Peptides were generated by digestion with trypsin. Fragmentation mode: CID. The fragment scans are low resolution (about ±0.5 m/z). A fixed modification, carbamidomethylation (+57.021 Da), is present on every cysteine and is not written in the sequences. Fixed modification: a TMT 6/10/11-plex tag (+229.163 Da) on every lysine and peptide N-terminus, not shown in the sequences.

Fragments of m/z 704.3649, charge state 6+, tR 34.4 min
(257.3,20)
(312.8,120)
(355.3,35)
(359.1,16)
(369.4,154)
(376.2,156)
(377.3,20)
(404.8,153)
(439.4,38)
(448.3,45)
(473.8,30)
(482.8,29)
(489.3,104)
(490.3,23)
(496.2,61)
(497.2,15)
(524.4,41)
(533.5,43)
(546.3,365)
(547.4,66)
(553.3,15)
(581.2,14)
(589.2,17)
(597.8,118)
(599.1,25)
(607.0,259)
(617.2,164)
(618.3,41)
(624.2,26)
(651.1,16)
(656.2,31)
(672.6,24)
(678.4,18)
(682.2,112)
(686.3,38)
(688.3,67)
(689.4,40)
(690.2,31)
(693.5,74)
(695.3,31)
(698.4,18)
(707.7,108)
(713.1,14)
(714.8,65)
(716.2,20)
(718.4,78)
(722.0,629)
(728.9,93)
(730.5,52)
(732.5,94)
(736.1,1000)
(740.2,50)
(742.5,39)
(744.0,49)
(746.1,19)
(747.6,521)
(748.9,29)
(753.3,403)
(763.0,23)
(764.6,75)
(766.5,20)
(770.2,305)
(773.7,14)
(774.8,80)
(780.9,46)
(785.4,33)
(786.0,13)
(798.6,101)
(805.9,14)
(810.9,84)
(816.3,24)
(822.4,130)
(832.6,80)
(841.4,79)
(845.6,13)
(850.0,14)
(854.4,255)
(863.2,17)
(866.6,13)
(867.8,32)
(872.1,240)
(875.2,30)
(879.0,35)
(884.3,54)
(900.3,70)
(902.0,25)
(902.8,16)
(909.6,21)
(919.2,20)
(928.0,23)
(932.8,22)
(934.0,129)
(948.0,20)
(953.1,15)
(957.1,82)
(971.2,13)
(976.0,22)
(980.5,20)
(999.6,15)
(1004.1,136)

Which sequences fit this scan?
EHQLASSTEPASSSRPPSQPPVPRPEHCEGAAAGLK (prob. 99%)

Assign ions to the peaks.
b3++ 312.8
b4++ 369.4
y1+ 376.2
y1+ isotope 377.3
b5++ 404.8
y2+ 489.3
y2+ isotope 490.3
b2+ 496.2
b2+ isotope 497.2
y3+ 546.3
y3+ isotope 547.4
b9++ 607.0
y4+ 617.2
y4+ isotope 618.3
b3+ 624.2
y5+ 688.3
y7-H2O+ 798.6
y27+++ 1004.1

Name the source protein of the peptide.
Protein ZNRD2 (Znrd2, P56873), residues 98 to 133 (other genes whose proteins hold it: 2).

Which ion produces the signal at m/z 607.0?
m/z 607.0 is due to b9++, that is, the first 9 residues (EHQLASSTE), charge 2+.

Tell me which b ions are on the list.
b2, b3, b4, b5 and b9.

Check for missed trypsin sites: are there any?
No site was missed.